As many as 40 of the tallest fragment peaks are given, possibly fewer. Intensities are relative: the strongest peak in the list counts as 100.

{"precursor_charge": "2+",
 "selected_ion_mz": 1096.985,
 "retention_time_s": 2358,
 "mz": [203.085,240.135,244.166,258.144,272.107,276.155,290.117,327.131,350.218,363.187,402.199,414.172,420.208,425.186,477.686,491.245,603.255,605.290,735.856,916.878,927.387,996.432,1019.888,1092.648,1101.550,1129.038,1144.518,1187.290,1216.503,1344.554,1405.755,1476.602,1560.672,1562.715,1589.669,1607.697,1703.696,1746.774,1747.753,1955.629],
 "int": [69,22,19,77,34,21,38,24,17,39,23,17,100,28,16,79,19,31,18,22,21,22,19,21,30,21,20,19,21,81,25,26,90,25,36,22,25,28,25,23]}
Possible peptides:
1) MASYYQAERDEMLNAGSEK 90%
Explained intensity: 45%
Source protein: Translation elongation factor 1-beta (LMXM_36_1430, E9ASR3)
Location: 47-65
Organism: Leishmania mexicana
Observed mass: 2191.955 Da
Order not fixed by the main ion series: M1-A2, Y4-E11, M12-L13, E18-K19
Labelled peaks: y4 420.21, b11 1344.55, y5 491.25, y2-H2O 258.14, b2 203.09, y3 363.19, b3 290.12, b3-H2O 272.11, y6 605.29, y4-H2O 402.20, y2 276.16

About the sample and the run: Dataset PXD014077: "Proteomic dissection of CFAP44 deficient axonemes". The analysed material came from Leishmania mexicana MHOM/GT/2001/U1103. Experimental condition: strain: MHOM/GT/2001/U1103 Cas9 T7; material: flagellar skeletons (axonemes) of promastigotes; genotype: parental (Cas9 T7); extract: detergent- and salt-insoluble flagellar skeleton fraction. The protease here was trypsin. Fragment spectra were generated by HCD and measured on Q Exactive.